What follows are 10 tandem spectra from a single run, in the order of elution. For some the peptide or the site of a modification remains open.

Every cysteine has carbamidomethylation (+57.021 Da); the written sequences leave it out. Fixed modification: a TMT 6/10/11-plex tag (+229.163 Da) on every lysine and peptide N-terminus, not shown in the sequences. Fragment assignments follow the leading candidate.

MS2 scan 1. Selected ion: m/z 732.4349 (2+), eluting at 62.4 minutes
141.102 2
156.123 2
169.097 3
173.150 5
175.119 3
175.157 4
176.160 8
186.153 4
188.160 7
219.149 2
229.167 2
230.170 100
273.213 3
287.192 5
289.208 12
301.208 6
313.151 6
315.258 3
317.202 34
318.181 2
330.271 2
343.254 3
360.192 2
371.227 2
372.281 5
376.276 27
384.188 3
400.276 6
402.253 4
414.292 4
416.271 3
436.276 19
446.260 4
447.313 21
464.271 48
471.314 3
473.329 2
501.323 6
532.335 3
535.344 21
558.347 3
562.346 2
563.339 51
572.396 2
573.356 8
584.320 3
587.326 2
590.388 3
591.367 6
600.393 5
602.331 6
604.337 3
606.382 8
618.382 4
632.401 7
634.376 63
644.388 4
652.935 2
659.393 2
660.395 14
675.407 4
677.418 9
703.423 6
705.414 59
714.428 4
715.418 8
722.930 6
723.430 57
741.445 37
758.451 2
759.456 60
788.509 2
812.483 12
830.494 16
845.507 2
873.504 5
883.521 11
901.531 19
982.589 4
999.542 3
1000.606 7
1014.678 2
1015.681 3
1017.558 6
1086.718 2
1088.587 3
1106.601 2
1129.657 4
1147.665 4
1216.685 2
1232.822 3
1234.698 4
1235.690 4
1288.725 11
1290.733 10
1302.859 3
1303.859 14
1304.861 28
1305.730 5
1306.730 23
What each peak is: none
Rank 1: none found

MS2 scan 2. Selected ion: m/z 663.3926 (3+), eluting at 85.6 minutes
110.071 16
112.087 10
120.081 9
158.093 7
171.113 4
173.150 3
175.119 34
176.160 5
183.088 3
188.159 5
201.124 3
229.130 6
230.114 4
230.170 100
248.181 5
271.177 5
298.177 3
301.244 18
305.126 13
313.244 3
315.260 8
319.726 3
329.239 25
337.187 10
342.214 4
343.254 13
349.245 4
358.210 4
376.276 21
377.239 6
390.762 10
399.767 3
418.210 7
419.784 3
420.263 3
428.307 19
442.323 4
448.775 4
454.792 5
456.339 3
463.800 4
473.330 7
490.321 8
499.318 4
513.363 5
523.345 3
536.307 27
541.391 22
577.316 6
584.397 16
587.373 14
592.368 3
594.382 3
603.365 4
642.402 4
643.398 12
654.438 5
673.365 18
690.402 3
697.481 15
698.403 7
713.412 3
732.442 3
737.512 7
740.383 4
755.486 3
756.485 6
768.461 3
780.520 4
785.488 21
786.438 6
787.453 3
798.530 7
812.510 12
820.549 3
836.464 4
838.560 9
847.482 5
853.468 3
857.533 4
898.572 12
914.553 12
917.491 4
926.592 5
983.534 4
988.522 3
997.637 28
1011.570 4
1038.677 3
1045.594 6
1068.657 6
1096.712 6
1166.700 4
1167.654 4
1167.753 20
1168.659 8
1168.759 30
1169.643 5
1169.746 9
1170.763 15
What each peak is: cleaved tag 230.170, y2 536.307, y1 376.276, y3 673.365, b4 584.397, imm. H 110.071, b5 697.481, b1 343.254, y3(2+) 337.187, a1 315.260, b6 798.530, b9 1068.657, b3 513.363, b7 926.592, y5 917.491, b6-H2O 780.520, b2 456.339, y6 988.522
Rank 1: LLGALTQAAMLHCK at M+3 99%

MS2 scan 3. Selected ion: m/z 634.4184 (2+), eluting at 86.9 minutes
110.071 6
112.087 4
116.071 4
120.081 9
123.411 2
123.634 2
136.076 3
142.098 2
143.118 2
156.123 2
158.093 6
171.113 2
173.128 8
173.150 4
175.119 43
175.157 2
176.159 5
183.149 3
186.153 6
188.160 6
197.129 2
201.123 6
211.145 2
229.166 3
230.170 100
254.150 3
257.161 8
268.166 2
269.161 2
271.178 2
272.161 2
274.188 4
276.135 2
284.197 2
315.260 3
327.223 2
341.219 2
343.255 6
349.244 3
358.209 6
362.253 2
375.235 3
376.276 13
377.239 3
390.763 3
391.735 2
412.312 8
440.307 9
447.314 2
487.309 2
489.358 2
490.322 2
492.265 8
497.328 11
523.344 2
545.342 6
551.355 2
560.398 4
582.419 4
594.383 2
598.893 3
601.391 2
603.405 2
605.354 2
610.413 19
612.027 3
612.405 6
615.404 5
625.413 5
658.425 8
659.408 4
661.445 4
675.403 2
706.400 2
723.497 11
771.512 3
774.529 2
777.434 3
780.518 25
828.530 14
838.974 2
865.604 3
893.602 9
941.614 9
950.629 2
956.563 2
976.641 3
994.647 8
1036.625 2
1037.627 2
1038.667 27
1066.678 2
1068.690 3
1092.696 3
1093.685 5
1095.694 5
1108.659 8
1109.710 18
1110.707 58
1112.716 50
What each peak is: cleaved tag 230.170, y1 175.119, b6 780.518, b4 610.413, y8 828.530, b3 497.328, b5 723.497, y9 941.614, b7 893.602, b2 440.307, b8 994.647, y6 658.425, a2 412.312, y2-NH3 257.161, y5 545.342, y3-NH3 358.209, y1-NH3 158.093, precursor-H2O(2+) 625.413, a4 582.419, y2 274.188, imm. R-NH3 112.087, internal GIT-H2O 254.150, a7 865.604, y7 771.512, y3 375.235, b8-H2O 976.641, internal GILG 341.219, internal GIT 272.161, internal LGI 284.197, b1 327.223
Rank 1: PLGILGITVR 99%

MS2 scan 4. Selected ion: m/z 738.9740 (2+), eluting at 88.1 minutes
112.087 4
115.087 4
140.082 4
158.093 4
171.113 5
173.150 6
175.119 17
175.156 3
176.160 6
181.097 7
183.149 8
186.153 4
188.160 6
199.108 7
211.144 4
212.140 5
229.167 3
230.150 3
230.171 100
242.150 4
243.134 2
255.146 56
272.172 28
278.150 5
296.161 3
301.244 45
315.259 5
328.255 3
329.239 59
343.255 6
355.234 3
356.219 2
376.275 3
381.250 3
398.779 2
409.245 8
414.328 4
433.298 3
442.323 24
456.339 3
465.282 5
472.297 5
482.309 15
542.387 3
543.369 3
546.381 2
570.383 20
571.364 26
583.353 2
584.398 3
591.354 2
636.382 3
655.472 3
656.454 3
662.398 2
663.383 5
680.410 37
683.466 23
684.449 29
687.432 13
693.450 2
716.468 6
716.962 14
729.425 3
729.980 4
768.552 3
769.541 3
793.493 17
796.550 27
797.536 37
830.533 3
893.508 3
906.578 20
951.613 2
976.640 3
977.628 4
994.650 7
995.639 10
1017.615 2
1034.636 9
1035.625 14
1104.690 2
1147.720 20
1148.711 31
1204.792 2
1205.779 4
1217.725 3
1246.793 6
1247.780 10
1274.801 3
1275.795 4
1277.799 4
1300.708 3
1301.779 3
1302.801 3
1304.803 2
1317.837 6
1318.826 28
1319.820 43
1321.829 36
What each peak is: cleaved tag 230.171, b1 329.239, y2-NH3 255.146, a1 301.244, y6 680.410, b5 797.536, y10 1148.711, b4 684.449, y2 272.172, b3 571.364, b2 442.323, y8 906.578, y7 793.493, y1 175.119, y4 482.309, y9 1035.625, b7 995.639, internal LP-CO 183.149, internal LPTP 409.245, internal PT-H2O 181.097, internal PT 199.108, y4-NH3 465.282, y6-NH3 663.383, internal PTP-H2O 278.150, internal PT-CO 171.113, b9 1205.779, imm. R-NH3 112.087, y1-NH3 158.093, internal LP 211.144, a2 414.328, b7-H2O 977.628, a3 543.369, a4 656.454, a5 769.541, internal PTP 296.161, internal LQ[Deamidated] 243.134, y9-H2O 1017.615, y6-H2O 662.398, internal LQ[Deamidated]L 356.219, y5 583.353
Rank 1: VLQ[Deamidated]LLPTPIPR 50%; or VLQLLPTPIPR at M+1 50%

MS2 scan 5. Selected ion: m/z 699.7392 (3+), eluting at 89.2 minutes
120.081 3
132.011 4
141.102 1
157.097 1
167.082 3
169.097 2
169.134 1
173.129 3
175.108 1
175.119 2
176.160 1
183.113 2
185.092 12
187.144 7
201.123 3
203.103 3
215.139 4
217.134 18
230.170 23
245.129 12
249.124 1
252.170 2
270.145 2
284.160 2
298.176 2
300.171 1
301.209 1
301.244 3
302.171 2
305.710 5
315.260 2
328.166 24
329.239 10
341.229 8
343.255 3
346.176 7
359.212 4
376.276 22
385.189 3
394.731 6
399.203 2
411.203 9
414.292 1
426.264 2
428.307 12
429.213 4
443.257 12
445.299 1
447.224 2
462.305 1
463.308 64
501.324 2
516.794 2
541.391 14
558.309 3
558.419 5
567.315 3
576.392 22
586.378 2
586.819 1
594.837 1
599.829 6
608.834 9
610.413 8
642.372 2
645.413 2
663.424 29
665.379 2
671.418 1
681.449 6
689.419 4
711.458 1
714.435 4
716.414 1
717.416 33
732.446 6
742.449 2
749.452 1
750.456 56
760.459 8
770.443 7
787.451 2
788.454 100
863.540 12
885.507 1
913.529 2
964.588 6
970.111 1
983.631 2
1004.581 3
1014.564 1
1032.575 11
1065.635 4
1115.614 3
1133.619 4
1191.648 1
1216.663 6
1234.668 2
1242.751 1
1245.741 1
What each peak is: none
Rank 1: no reliable match

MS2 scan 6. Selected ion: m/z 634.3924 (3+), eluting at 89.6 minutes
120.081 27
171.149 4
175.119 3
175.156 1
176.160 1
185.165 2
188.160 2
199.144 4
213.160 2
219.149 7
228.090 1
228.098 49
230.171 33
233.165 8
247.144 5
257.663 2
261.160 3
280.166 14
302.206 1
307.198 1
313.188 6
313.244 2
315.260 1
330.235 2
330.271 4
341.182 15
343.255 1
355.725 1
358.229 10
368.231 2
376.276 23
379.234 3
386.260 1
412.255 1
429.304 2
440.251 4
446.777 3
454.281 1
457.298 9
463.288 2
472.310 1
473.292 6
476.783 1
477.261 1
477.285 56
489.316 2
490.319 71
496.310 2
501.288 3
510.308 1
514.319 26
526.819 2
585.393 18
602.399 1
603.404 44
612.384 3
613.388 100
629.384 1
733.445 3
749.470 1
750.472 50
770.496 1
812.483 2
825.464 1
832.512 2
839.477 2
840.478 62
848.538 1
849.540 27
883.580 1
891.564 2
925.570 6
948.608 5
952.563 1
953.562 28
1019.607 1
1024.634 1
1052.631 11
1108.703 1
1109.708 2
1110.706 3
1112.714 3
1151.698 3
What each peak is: b4 613.388, y2 490.319, b6 840.478, y4 750.472, internal P[Oxidation]N 228.098, y3 603.404, cleaved tag 230.171, b7 953.562, y5 849.540, imm. F 120.081, b3 514.319, y1 376.276, y3-H2O 585.393, internal P[Oxidation]NI 341.182, b8 1052.631, b1 358.229, b2 457.298, internal FL-CO 233.165, internal VF-CO 219.149, a7 925.570, y2-NH3 473.292, internal VF 247.144, y6 948.608, internal VV-CO 171.149, internal VP[Oxidation]NI 440.251, internal VV 199.144, internal FL 261.160, b9 1151.698, y4-NH3 733.445, y10(3+) 463.288, a6 812.483, internal IV 213.160, b3-H2O 496.310, y5-NH3 832.512, a1 330.235, a2 429.304, internal IV-CO 185.165, y2-H2O 472.310, a8 1024.634, y3(2+) 302.206
Rank 1: QVGVP[Oxidation]NIVVFLNK 70%

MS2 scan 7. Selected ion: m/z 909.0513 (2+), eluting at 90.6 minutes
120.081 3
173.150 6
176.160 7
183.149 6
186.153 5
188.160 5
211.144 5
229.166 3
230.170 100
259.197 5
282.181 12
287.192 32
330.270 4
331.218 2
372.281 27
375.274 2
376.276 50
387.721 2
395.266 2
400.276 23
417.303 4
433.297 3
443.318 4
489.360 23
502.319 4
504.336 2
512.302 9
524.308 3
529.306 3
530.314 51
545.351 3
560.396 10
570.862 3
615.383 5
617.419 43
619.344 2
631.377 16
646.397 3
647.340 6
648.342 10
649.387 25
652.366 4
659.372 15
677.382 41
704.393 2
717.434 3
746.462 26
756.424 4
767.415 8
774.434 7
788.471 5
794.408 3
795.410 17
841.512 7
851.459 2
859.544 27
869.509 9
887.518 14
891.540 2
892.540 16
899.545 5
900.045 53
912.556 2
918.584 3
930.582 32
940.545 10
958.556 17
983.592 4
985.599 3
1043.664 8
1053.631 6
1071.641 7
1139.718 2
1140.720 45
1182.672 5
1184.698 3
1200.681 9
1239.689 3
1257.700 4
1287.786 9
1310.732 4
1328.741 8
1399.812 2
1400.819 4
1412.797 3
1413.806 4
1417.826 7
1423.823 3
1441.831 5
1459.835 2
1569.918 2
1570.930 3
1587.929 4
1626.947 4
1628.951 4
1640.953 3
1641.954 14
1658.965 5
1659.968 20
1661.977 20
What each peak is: none
Rank 1: no reliable match

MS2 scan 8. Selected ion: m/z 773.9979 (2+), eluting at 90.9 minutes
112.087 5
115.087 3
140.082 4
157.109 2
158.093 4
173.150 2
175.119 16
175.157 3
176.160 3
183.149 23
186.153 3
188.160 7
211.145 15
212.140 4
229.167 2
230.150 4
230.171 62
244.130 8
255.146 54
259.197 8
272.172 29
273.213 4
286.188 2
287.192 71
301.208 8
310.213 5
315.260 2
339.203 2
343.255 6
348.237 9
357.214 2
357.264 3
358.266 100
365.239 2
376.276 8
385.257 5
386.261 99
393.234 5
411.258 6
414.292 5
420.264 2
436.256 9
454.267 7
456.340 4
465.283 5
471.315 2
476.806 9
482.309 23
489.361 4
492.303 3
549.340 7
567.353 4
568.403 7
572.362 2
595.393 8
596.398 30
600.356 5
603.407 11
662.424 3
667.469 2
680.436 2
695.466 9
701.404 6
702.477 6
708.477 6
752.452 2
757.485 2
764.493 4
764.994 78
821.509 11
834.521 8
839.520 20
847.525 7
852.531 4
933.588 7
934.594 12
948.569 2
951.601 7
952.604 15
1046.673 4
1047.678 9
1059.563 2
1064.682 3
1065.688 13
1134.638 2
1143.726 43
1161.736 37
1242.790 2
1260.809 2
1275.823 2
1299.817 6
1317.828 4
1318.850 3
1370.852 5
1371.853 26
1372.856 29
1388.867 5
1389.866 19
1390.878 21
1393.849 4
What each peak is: none
Rank 1: no reliable match

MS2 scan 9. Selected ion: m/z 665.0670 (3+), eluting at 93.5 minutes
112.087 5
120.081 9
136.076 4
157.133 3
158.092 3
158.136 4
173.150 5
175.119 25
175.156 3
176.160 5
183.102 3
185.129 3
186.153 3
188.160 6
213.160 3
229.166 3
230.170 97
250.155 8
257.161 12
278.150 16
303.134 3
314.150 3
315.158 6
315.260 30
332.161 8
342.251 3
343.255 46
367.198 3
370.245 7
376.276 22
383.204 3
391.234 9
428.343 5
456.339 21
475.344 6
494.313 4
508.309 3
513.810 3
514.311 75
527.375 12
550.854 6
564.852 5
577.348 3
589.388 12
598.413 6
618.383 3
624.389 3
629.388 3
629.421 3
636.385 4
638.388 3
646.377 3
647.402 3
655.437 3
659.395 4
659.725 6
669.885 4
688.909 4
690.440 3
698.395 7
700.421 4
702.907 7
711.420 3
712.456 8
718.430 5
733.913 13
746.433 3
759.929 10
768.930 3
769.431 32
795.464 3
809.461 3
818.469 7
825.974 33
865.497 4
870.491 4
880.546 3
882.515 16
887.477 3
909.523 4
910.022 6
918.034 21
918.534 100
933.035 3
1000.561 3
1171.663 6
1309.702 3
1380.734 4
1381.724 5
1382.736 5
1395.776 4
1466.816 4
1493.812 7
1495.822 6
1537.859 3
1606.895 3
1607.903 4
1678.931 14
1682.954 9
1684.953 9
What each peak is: cleaved tag 230.170, b1 343.255, y14(2+) 825.974, y13(2+) 769.431, a1 315.260, y1 376.276, b2 456.339, y12(2+) 733.913, b3 527.375, y3 589.388, imm. F 120.081, b6 712.456, y11(2+) 698.395, y2 475.344, b4 598.413, precursor-NH3(3+) 13C 659.725, a2 428.343, y11 1395.776, y10(2+) 669.885, precursor-NH3(3+) 659.395, y12 1466.816, b8 880.546, y6 1000.561, y13 1537.859, y5 887.477, b5 655.437
Rank 1: LLAAGGPALLFENVK with a sodium ion in place of a proton (+21.982 Da) (unlocalised) 90%

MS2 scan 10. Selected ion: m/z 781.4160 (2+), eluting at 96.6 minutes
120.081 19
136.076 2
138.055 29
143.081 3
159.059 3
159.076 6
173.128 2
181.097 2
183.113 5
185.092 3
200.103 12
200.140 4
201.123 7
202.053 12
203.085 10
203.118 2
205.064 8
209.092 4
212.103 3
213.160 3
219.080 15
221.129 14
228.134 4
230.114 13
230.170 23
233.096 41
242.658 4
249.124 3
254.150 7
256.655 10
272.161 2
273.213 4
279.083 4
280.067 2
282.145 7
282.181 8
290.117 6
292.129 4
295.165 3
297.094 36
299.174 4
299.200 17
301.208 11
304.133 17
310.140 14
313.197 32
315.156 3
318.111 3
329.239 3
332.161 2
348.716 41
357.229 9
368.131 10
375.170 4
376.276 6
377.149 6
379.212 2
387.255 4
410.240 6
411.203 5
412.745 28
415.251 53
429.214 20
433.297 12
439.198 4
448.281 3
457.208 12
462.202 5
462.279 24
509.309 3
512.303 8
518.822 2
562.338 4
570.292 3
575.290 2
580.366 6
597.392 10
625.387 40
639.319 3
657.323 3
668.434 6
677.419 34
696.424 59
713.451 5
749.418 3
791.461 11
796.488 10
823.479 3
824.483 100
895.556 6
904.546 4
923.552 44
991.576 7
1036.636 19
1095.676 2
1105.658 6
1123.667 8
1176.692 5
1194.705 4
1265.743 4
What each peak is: b6 824.483, b5 696.424, b2 415.251, b7 923.552, y2-CH4SO 233.096, b4 625.387, y2 297.094, cleaved tag 230.170, b8 1036.636, y3-CH4SO 304.133, internal SAA 230.114, b1 301.208, y3 368.131, a4 597.392, a6 796.488, internal PLA 282.181, b9 1123.667, b3 512.303, internal LSA-H2O 254.150, a7 895.556, internal PLAQ 410.240, b9-H2O 1105.658, internal SAAM[Oxidation] 377.149, a5 668.434, internal AAM[Oxidation] 290.117, b10-H2O 1176.692, y5-CH4SO 462.202, y4-CH4SO 375.170, a2 387.255, internal AQV 299.174, a1 273.213, b11 1265.743, y2-H2O 279.083, b10 1194.705, internal PLAQV 509.309, precursor-CH4SO(2+) 749.418, internal SAA-H2O 212.103, internal LSA 272.161, a9 1095.676, y6-CH4SO 575.290
Rank 1: ANPLAQVLSAAM[Oxidation]M 98%

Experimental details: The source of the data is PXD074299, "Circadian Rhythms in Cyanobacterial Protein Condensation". The sample material stems from Synechococcus elongatus PCC 7942 = FACHB-805. Sample conditions: strain: PCC 7942; time: dusk; extract: soluble supernatant fraction. Protein cleavage by trypsin. Acquisition: HCD on Orbitrap Fusion Lumos.